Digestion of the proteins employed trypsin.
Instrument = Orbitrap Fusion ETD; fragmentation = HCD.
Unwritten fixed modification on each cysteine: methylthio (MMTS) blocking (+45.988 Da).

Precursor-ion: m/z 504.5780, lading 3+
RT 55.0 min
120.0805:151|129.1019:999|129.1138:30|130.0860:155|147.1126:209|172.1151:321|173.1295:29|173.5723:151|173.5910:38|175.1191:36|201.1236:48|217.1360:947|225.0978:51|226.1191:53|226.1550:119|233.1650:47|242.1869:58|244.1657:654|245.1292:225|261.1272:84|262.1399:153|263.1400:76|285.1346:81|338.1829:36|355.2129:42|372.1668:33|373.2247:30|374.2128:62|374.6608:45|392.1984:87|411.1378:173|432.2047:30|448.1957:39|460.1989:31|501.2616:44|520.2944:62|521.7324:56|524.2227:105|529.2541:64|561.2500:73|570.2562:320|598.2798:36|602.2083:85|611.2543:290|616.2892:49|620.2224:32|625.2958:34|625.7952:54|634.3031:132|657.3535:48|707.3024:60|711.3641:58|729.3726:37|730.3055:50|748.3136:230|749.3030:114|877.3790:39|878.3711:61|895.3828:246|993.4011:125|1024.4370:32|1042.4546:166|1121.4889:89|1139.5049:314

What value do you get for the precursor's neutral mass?
Subtract 1.00728 from the m/z and multiply the result by 3: 1510.712 Da.

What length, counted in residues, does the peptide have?
12 residues.

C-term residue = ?
It is lysine (K).

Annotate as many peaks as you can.
imm(F) = 120.08; y(1)-H2O+ = 129.10; y(1)-NH3+ = 130.09; y(1)+ = 147.11; int(SL-CO) = 173.13; int(SL) = 201.12; a(2)+ = 217.14; int(HS) = 225.10; int(KP) = 226.16; int(IK) = 242.19; b(2)+ = 245.13; y(2)+ = 262.14; int(FH) = 285.13; int(HSL) = 338.18; int(FHS) = 372.17; b(3)+ = 373.22; y(6)++ = 374.66; int(PFF) = 392.20; y(3)+ = 411.14; int(FFH) = 432.20; y(7)++ = 448.20; int(KPFF) = 520.29; y(8)++ = 521.73; y(4)+ = 524.22; int(PFFH) = 529.25; y(9)-H2O++ = 561.25; y(9)++ = 570.26; y(5)+ = 611.25; int(PFFHS) = 616.29; y(10)-H2O++ = 625.30; b(10)++ = 625.80; y(10)++ = 634.30; int(PFFHSL) = 729.37; y(6)-H2O+ = 730.31; y(6)+ = 748.31; y(7)-H2O+ = 877.38; y(7)+ = 895.38; y(8)-H2O+ = 1024.44; y(8)+ = 1042.45; y(9)-H2O+ = 1121.49; y(9)+ = 1139.50

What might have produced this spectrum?
MIKPFFHSLCDK (0.99)

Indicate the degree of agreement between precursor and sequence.
Calculated m/z: 504.5784; error: -0.9 ppm.

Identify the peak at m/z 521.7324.
m/z 521.7324 is due to y(8)++, that is, the last 8 residues (FFHSLCDK), charge 2+.

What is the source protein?
Thioredoxin (Txn, P10639), residues 37 to 48.